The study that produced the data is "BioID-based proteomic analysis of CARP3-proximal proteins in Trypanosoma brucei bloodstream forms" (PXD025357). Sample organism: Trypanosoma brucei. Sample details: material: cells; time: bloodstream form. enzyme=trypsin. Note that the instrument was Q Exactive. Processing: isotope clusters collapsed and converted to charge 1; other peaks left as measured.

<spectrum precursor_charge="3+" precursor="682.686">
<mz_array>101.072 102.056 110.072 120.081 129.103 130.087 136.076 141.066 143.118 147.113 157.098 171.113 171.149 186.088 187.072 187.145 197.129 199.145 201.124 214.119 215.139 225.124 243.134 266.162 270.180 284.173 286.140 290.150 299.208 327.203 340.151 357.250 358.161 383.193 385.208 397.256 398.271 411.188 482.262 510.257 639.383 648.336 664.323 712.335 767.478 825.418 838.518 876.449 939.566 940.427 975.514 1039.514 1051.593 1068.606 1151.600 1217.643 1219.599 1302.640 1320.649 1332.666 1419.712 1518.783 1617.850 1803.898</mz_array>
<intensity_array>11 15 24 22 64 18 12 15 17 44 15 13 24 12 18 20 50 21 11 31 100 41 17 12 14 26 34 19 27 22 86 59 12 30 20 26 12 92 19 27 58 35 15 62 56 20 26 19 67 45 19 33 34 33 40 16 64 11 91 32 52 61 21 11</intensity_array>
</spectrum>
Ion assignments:
102.056	a1
110.072	Imm-H
129.103	y1-H2O
130.087	y1-NH3
143.118	internal AV-CO
147.113	y1
171.113	internal AV
171.149	internal VV-CO
187.072	internal DA
199.145	internal VV
201.124	internal VT
215.139	a2
225.124	b2-H2O
243.134	b2
266.162	y2-H2O
270.180	internal AVV
284.173	y2
286.140	internal DAV
340.151	b3-H2O
358.161	b3
385.208	internal DAVV
397.256	y3
411.188	b4-H2O
510.257	b5-H2O
639.383	y5
767.478	y6
838.518	y7
939.566	y8
1068.606	y9
1219.599	y10
1302.640	y11-H2O
1320.649	y11
1419.712	y12
1518.783	y13
1617.850	y14
Peptide call: ELDAVVVTC(+47.98)ETAKLELHK (confidence 90%)
Chemical formula: C87H148N22O32S
Calculated mass: 2045.0351 Da
Matched intensity: 63%
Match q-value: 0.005
Source protein: Sodium stibogluconate resistance protein (Tb07.27E10.660, Q57ZF5)
Residues: 248-265
Observed mass: 2045.036 Da
Order taken from the database: E1-L2, L14-E15